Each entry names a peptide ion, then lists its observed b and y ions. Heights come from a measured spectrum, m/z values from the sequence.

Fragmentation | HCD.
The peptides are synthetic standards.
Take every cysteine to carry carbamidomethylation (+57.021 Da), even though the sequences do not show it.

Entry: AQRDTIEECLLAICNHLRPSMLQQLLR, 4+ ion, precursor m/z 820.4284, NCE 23
#1 1329.647: 8 "b11"
#2 1216.563: 20 "b10"
#3 1168.629: 8 "y19++"
#4 1103.479: 13 "b9"
#5 1088.614: 13 "y18++"
#6 1032.072: 63 "y17++"
#7 975.530: 100 "y16++"
#8 943.448: 11 "b8"
#9 940.011: 70 "y15++"
#10 883.469: 65 "y14++"
#11 814.405: 37 "b7"
#12 803.454: 20 "y13++"
#13 779.422: 17 "y19+++"
#14 764.384: 10 "b19+++"
#15 757.388: 10 "b13++"
#16 746.432: 12 "y12++"
#17 732.033: 21 "b18+++"
#18 726.078: 8 "y18+++"
#19 700.846: 31 "b12++"
#20 688.384: 26 "y17+++"
#21 685.363: 11 "b6"
#22 677.903: 11 "y11++"
#23 665.327: 29 "b11++"
#24 650.689: 21 "y16+++"
#25 627.010: 17 "y15+++"
#26 621.361: 20 "y10++"
#27 608.785: 48 "b10++"
#28 552.243: 48 "b9++"
#29 529.346: 4 "y4"
#30 472.228: 9 "b8++"
#31 288.203: 8 "y2"
#32 200.103: 4 "b2"
#33 175.119: 15 "y1"

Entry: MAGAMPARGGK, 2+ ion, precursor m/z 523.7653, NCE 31
#1 915.483: 20 "y10"
#2 900.418: 2 "b10"
#3 844.446: 59 "y9"
#4 843.396: 1 "b9"
#5 787.424: 10 "y8"
#6 716.387: 39 "y7"
#7 585.347: 100 "y6"
#8 488.294: 3 "y5"
#9 462.184: 5 "b5"
#10 458.245: 26 "y10++"
#11 422.727: 21 "y9++"
#12 417.257: 2 "y4"
#13 394.216: 3 "y8++"
#14 358.697: 5 "y7++"
#15 331.143: 32 "b4"
#16 293.177: 6 "y6++"
#17 261.156: 2 "y3"
#18 260.106: 24 "b3"
#19 203.085: 23 "b2"
#20 147.113: 6 "y1"

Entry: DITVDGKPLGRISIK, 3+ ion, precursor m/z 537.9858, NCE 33
#1 1183.716: 4 "y11"
#2 883.572: 47 "y8"
#3 692.420: 100 "y13++"
#4 641.896: 23 "y12++"
#5 592.362: 49 "y11++"
#6 534.848: 28 "y10++"
#7 442.290: 12 "y8++"
#8 337.221: 3 "y6++"
#9 330.166: 13 "b3"
#10 260.197: 3 "y2"
#11 229.118: 26 "b2"
#12 147.113: 33 "y1"

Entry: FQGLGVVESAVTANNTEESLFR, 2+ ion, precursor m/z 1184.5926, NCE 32
#1 1922.945: 7 "y18"
#2 1766.856: 35 "y16"
#3 1667.787: 41 "y15"
#4 1538.745: 45 "y14"
#5 1451.713: 29 "y13"
#6 1380.675: 51 "y12"
#7 1281.607: 100 "y11"
#8 1180.559: 43 "y10"
#9 1109.522: 35 "y9"
#10 1087.578: 2 "b11"
#11 995.479: 14 "y8"
#12 988.510: 5 "b10"
#13 917.473: 2 "b9"
#14 881.436: 10 "y7"
#15 830.441: 5 "b8"
#16 780.389: 9 "y6"
#17 701.398: 6 "b7"
#18 651.346: 13 "y5"
#19 602.330: 13 "b6"
#20 522.303: 21 "y4"
#21 503.261: 6 "b5"
#22 446.240: 4 "b4"
#23 435.271: 6 "y3"
#24 333.156: 50 "b3"
#25 322.187: 8 "y2"
#26 276.134: 31 "b2"
#27 175.119: 12 "y1"